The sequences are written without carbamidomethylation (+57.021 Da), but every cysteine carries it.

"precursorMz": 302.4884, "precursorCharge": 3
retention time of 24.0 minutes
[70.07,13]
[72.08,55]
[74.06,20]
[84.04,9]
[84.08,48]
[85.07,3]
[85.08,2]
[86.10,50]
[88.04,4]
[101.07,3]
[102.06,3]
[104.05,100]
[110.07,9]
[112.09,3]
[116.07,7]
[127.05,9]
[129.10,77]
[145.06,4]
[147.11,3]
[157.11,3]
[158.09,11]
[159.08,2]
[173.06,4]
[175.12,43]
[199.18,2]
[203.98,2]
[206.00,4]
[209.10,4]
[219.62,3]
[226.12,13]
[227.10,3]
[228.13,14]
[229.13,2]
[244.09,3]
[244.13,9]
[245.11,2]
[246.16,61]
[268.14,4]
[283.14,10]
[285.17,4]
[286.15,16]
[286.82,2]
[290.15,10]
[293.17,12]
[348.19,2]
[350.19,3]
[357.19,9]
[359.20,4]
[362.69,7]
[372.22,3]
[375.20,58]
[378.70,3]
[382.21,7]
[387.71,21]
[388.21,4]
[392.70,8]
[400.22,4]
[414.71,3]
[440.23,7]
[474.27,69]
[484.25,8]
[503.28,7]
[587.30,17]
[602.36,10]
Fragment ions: imm. V (72.08), imm. E-H2O (84.04), imm. K-NH3 (84.08), imm. D (88.04), imm. E (102.06), imm. M (104.05), imm. R-NH3 (112.09), int. GD-CO (145.06), y1-H2O (157.11), y1-NH3 (158.09), int. GD (173.06), y1 (175.12), y2-NH3 (229.13), int. DK (244.13), y2 (246.16), y5-NH3^2 (293.17), y6-H2O^2 (350.19), y3-H2O (357.19), y6^2 (359.20), y3 (375.20), y7-H2O^2 (378.70), y7^2 (387.71), int. GDKV (400.22), y4 (474.27), y5 (602.36)
Assignment: MGDKVEAR - 0.99
Precursor error: -0.3 ppm
Matched intensity: 60%
Bond coverage: 7 of 7
Precursor neutral mass: 904.443 Da
Order not shown by the fragments: none

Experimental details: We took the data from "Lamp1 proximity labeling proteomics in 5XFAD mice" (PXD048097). The sample is from Mus musculus. The peptides result from digestion with trypsin. The instrument was Q Exactive, and the fragmentation method was HCD.